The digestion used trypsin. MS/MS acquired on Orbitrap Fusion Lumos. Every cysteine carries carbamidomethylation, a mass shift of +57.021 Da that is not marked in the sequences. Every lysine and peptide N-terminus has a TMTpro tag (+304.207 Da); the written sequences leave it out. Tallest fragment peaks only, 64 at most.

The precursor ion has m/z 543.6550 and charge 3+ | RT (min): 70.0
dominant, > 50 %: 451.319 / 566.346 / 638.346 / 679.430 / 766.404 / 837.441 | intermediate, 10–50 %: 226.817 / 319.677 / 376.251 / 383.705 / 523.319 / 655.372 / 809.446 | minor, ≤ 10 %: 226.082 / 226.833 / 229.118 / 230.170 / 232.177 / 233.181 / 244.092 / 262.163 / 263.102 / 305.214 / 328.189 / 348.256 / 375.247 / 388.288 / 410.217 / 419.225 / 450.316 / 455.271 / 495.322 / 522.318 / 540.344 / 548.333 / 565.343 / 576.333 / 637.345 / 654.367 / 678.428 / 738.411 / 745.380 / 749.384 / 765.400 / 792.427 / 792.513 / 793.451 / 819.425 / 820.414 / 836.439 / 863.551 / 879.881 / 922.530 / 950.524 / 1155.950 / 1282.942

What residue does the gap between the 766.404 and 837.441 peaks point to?
The residue mass of alanine (A) is 71.037, which matches the gap of 71.037.

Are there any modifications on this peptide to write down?
No, nothing to report.

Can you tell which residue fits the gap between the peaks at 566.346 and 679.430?
Subtraction gives 113.084, which matches the residue mass of leucine or isoleucine (L/I) (113.084).

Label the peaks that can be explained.
y1 (451.319), y2 (566.346), y3 (679.430), y4 (792.513), y5 (863.551), b1 (376.251), b2 (523.319), b3 (638.346), b4 (766.404), b5 (837.441), b6 (950.524), y2-H2O (548.333), b4-NH3 (749.384), b5-H2O (819.425), b5-NH3 (820.414), a1 (348.256), a2 (495.322), a4 (738.411), a5 (809.446), a6 (922.530), ID internal (229.118), DQ internal (244.092), FD internal (263.102), tag ion (305.214)

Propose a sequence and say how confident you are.
AFDQAIIDK
Chance of being right: 0.99

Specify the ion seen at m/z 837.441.
m/z 837.441 corresponds to b5, i.e. the first 5 residues (AFDQA), charge 1+.